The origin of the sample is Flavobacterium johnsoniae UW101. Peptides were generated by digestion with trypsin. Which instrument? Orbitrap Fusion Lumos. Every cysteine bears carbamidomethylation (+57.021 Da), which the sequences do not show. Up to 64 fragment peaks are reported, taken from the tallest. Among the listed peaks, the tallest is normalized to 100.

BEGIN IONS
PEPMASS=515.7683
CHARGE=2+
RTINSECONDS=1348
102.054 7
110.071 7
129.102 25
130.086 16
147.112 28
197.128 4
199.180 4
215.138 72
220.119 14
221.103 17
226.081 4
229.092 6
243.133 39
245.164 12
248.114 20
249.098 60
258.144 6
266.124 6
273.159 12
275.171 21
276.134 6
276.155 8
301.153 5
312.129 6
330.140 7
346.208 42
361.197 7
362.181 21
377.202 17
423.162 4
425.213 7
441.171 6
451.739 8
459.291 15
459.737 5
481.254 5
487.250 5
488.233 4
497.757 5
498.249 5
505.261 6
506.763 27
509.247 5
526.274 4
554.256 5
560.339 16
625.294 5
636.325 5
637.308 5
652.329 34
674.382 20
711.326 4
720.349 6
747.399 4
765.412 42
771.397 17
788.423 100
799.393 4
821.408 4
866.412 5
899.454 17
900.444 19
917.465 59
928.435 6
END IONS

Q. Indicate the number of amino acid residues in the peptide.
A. It has 8 residues.

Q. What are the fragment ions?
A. b2-NH3 249.10, y6 765.41, y5 652.33, y1 147.11, precursor-H2O++ 506.76, y1-H2O 129.10, b3-NH3 362.18, b2-H2O 248.11, y3 377.20, y1-NH3 130.09, y7++ 451.74, y2 276.16, immonium H 110.07, immonium E 102.05, b3-H2O 361.20, y2-H2O 258.14, y4 505.26, b2 266.12, b7-H2O 866.41, b5-H2O 636.33, y4-H2O 487.25, b5-NH3 637.31, b4-NH3 509.25, b4 526.27, y4-NH3 488.23, y6-H2O 747.40

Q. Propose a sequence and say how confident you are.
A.
#1 QHLFQTEK 99%
Probable second peptide in the scan: IENNTIAGAK, charge 2, m/z 515.78; its peaks: b2 243.13, y3 275.17, y4 346.21, y5 459.29, y6 560.34, y7 674.38, y8 788.42, y9 917.47